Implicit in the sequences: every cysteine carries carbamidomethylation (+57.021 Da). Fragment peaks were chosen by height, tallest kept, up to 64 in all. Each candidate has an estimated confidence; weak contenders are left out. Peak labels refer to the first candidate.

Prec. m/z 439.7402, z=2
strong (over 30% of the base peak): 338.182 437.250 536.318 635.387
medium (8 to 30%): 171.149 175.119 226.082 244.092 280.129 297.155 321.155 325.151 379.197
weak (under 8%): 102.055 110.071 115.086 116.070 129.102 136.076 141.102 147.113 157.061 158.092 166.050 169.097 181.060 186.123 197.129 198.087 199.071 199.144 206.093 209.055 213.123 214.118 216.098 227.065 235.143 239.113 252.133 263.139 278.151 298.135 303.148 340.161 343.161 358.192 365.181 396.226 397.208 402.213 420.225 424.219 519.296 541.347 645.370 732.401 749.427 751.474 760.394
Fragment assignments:
102.055  a1
136.076  immonium Y
158.092  y1-NH3
171.149  VV-CO internal
175.119  y1
186.123  NV-CO internal
199.144  VV internal
214.118  NV internal
216.098  a2
226.082  b2-H2O
227.065  b2-NH3
235.143  VY-CO internal
244.092  b2
263.139  VY internal
321.155  y2-NH3
325.151  b3-H2O
338.182  y2
343.161  b3
420.225  y3-NH3
424.219  b4-H2O
437.250  y3
519.296  y4-NH3
536.318  y4
635.387  y5
732.401  y6-NH3
749.427  y6
ID: ENVVVYR, 99%
Modified residues: none
Formula: C39H63N11O12
Mass error: +0.1 ppm
Matched intensity: 76%
Measured neutral mass: 877.466 Da

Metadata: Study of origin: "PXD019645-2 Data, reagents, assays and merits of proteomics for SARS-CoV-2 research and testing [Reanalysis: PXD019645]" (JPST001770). The proteins had been digested by trypsin. Which instrument? Orbitrap Fusion Lumos.